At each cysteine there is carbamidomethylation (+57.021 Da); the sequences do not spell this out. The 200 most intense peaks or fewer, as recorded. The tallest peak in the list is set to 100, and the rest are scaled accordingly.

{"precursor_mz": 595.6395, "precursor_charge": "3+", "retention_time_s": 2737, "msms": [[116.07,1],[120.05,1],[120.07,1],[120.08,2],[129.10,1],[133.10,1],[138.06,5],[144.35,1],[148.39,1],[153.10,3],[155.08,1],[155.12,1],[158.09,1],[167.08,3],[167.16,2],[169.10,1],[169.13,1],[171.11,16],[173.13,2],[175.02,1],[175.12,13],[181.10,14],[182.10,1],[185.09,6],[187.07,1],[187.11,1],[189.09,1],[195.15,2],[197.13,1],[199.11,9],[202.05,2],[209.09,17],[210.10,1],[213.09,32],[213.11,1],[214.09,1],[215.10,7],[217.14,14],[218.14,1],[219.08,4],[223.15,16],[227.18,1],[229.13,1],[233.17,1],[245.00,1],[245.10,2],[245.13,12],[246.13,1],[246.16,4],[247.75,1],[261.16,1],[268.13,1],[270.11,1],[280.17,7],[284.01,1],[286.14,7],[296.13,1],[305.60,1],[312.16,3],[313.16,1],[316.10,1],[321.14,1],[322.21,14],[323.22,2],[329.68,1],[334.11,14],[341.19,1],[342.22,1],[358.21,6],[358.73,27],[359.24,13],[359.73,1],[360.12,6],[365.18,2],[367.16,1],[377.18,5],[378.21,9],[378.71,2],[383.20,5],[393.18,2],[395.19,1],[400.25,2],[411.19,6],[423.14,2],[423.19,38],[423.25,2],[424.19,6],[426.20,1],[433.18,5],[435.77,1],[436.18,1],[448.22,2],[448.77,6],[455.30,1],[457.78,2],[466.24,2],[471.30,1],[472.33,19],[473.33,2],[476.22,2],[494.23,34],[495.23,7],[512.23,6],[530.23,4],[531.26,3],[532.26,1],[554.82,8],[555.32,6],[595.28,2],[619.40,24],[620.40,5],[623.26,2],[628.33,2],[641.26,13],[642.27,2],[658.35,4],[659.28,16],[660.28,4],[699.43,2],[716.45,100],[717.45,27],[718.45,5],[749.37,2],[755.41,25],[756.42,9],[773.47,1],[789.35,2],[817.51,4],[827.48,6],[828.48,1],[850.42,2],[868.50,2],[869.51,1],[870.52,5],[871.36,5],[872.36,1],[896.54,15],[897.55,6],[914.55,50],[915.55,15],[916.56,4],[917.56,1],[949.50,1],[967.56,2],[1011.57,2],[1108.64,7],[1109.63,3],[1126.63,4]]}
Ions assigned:
- y1 +R, 175.12
- y2 +A, 246.16
- y4 +LL, 472.33
- y5 +F, 619.40
- y6 +P, 716.45
- y6++, 358.73
- y7 +T, 817.51
- y8 +P, 914.55
- y8++, 457.78
- y10 +PD, 1126.63
- b5, 512.23
- b6 +M[Oxidation], 659.28
- b8 +PD, 871.36
- y1-NH3, 158.09
- y2-NH3, 229.13
- y3-NH3, 342.22
- y4-NH3, 455.30
- y6-NH3, 699.43
- y7-H2O++, 400.25
- y8-H2O, 896.54
- y8-H2O++, 448.77
- y9-H2O, 1011.57
- y10-H2O++, 554.82
- y11-H2O++, 628.33
- b2-H2O, 209.09
- b4-H2O, 423.19
- b5-H2O, 494.23
- b6-CH4SO, 595.28
- b6-H2O, 641.26
- a2, 199.11
- PV-CO internal, 169.13
- PD-CO internal, 185.09
- DA internal, 187.07
- VD-CO internal, 187.11
- PV internal, 197.13
- PD internal, 213.09
- VD internal, 215.10
- PF-CO internal, 217.14
- AM[Oxidation] internal, 219.08
- LL internal, 227.18
- FL-CO internal, 233.17
- M[Oxidation]P internal, 245.10
- PF internal, 245.13
- FL internal, 261.16
- VDA internal, 286.14
- PVD internal, 312.16
- DAM[Oxidation] internal, 334.11
- PFL internal, 358.21
- M[Oxidation]PD internal, 360.12
- PVDA internal, 383.20
- PDPT internal, 411.19
- VDAM[Oxidation] internal, 433.18
- PFLL internal, 471.30
- PVDAM[Oxidation] internal, 530.23
- Imm-F, 120.08
- b2-H2O iso1, 210.10
- PD internal iso1, 214.09
- PF-CO internal iso1, 218.14
- PF internal iso1, 246.13
- b4-H2O iso1, 424.19
- y4 iso1, 473.33
- b5-H2O iso1, 495.23
- y10-H2O++ iso1, 555.32
- y5 iso1, 620.40
- b6-H2O iso1, 642.27
- b6 iso1, 660.28
- y6 iso1, 717.45
- y6 iso2, 718.45
- b8 iso1, 872.36
- y8-H2O iso1, 897.55
- y8 iso1, 915.55
- y8 iso2, 916.56
- y8 iso3, 917.56
ID: EPVDAM[Oxidation]PDPTPFLLAR
ID confidence: confident
Lower-ranked matches: none
Protein match: Coiled-coil domain-containing protein 92 (CCDC92, Q53HC0) | Residues: 235-250 | Observed mass: 1783.897 Da | Order not shown by the fragments: E1-A5, P7-D8

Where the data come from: Taxon: Homo sapiens. Proteolysis was carried out with trypsin. Fragmentation was done with HCD.